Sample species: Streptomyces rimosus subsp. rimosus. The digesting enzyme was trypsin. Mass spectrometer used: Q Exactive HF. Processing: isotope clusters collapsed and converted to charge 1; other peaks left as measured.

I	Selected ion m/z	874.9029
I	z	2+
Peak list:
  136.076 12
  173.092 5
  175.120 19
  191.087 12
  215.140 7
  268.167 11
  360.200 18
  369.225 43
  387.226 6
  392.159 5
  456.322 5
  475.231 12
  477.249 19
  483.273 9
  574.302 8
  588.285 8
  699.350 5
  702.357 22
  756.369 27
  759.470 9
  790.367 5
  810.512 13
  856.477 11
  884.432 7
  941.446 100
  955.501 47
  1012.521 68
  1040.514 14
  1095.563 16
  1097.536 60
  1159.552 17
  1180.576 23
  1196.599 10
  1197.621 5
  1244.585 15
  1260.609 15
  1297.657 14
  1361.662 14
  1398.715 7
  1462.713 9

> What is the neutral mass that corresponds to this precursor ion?
1747.791 Da, which is the difference m/z − 1.00728 multiplied by 2.

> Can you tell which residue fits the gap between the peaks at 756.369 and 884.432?
With a residue mass of 128.059, glutamine (Q) matches the gap of 128.063.

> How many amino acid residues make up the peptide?
It contains 18 residues.

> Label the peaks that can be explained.
imm(Y) at 136.076, y1 at 175.120, y3 at 369.225, b5 at 392.159, y4 at 483.273, b7-CH4SO at 588.285, y6 at 699.350, y7 at 756.369, b9-H2O at 790.367, y8 at 884.432, y9 at 941.446, y10 at 1040.514, y11 at 1097.536, y12-CH4SO at 1180.576, y12 at 1244.585

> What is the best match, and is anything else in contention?
1. GGYGGLM(+15.99)GVGQGSENPPR - 99%